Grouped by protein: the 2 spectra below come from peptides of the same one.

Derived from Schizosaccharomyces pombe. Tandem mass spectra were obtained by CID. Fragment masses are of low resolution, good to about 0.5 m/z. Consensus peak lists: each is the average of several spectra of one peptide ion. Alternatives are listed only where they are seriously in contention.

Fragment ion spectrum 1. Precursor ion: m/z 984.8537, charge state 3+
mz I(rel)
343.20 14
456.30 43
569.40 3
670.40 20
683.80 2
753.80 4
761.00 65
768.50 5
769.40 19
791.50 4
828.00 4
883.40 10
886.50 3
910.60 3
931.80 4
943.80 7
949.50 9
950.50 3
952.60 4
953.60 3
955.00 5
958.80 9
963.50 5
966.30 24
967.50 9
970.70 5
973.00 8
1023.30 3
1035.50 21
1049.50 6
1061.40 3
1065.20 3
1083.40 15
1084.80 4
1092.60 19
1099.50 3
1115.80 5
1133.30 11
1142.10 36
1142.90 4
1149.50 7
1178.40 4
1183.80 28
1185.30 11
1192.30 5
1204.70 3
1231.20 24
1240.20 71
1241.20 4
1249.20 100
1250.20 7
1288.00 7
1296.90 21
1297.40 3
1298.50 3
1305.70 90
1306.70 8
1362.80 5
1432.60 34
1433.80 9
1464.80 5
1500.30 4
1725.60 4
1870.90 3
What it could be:
- EVILEAIDSPDHIPGPDAQWVTILPAR, probability 0.99
Annotated peaks: 343.20 y3+, 456.30 y4+, 569.40 y5+, 670.40 y6+, 769.40 y7+, 683.80 y12++, 761.00 y14++, 1035.50 y19++, 1149.50 y21++, 1185.30 y22++, 1362.80 y25++, 768.50 b7+, 883.40 b8+, 1432.60 b13+, 1092.60 b20++, 1142.10 b21++, 1249.20 b23++, 1305.70 b24++, 1049.50 b10-H2O+, 1183.80 b22-H2O++, 1240.20 b23-H2O++, 1083.40 y9+ or b20-H2O++

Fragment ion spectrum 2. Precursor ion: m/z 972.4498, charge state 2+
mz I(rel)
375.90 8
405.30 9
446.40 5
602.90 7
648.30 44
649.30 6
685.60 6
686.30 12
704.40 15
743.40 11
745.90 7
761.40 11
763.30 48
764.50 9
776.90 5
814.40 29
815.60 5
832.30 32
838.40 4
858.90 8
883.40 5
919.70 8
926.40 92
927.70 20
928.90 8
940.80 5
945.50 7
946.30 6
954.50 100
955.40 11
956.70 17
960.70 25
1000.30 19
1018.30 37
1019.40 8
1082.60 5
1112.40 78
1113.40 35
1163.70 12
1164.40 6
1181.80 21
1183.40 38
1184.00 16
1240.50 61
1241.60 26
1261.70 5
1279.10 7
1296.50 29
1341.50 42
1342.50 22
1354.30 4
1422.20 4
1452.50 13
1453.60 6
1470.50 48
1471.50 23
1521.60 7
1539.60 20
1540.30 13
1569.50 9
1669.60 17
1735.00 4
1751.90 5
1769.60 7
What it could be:
- AGVFVETGAWYDGWETR, probability 0.99
Annotated peaks: 405.30 y3+, 648.30 y5+, 763.30 y6+, 926.40 y7+, 1112.40 y8+, 1183.40 y9+, 1240.50 y10+, 1341.50 y11+, 1470.50 y12+, 1569.50 y13+, 858.90 y14++, 704.40 b7+, 761.40 b8+, 832.30 b9+, 1018.30 b10+, 1296.50 b12+, 1539.60 b14+, 1769.60 b16+, 1452.50 y12-H2O+, 686.30 b7-H2O+, 743.40 b8-H2O+, 814.40 b9-H2O+, 1000.30 b10-H2O+, 1521.60 b14-H2O+, 649.30 y5+ 13C, 815.60 b9-H2O+ 13C, 1019.40 b10+ 13C, 1113.40 y8+ 13C, 1241.60 y10+ 13C, 1342.50 y11+ 13C, 1471.50 y12+ 13C

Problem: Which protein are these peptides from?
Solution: Probable allantoicase (SPAC1F7.09c, Q09913).

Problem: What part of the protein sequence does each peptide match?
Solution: AGVFVETGAWYDGWETR (58-74), EVILEAIDSPDHIPGPDAQWVTILPAR (271-297).

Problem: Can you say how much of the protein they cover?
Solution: In residues: 44 of 342, or 13%.